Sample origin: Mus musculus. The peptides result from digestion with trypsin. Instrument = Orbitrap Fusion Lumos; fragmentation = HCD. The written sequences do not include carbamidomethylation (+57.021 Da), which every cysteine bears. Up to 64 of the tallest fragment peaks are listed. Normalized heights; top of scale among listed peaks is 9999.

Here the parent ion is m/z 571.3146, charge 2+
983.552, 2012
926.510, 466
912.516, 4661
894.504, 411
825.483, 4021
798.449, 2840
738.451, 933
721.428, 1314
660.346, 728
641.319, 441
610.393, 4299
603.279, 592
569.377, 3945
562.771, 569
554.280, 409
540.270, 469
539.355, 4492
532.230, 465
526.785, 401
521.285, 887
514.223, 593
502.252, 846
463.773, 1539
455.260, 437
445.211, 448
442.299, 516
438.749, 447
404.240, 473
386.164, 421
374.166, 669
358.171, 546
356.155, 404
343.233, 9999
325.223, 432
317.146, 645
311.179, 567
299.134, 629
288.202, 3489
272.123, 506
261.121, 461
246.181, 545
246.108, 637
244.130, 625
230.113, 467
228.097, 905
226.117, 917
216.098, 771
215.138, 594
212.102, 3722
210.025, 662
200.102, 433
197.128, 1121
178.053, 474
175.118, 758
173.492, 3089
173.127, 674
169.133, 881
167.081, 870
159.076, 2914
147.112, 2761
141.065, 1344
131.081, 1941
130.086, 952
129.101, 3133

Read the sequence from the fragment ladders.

The precursor sits at m/z 571.3146 with charge 2+, so the neutral mass is 1140.615 Da.

y ladder, starting at 19.018 for water plus a proton, read from the C-terminus:
y1 147.112: +128.094 = K
y2 246.181: +99.069 = V
y3 343.233: +97.052 = P
y4 442.299: +99.066 = V
y5 539.355: +97.056 = P
y6 610.393: +71.038 = A
y7 738.451: +128.058 = Q
y8 825.483: +87.032 = S
y9 912.516: +87.033 = S
y10 983.552: +71.036 = A
Intact peptide (MH+) less the final y ion: 158.07 = tentatively A + S, or G + T, order unknown

b ladder (N-terminus first), start = proton (1.007):
b2 159.076: +158.069 = tentatively A + S, or G + T, order unknown
b3 230.113: +71.037 = A
b4 317.146: +87.033 = S
b6 532.230: +215.084 = tentatively N + T, or Q + S, order unknown
b7 603.279: +71.049 = A

Reading, N- to C-terminus: {158.069}ASSQAPVPVK (unresolved stretches are given as masses).

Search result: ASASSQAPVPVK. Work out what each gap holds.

The gap of 158.069 is AS, calculated 158.069.
Total: 1140.614 Da calculated, 1140.615 Da from the precursor.

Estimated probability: 99%
Ions assigned:
147.112  y1
246.181  y2
343.233  y3
442.299  y4
539.355  y5
610.393  y6
738.451  y7
825.483  y8
912.516  y9
983.552  y10
159.076  b2
230.113  b3
317.146  b4
532.230  b6
603.279  b7
129.101  y1-H2O
130.086  y1-NH3
325.223  y3-H2O
721.428  y7-NH3
404.240  y8-H2O²⁺
894.504  y9-H2O
526.785  y11-H2O²⁺
141.065  b2-H2O
212.102  b3-H2O
299.134  b4-H2O
386.164  b5-H2O
514.223  b6-H2O
131.081  a2
169.133  internal PV-CO
197.128  internal PV
200.102  internal QA
216.098  internal SQ
228.097  internal SAS-H2O
246.108  internal SAS
374.166  internal ASSQ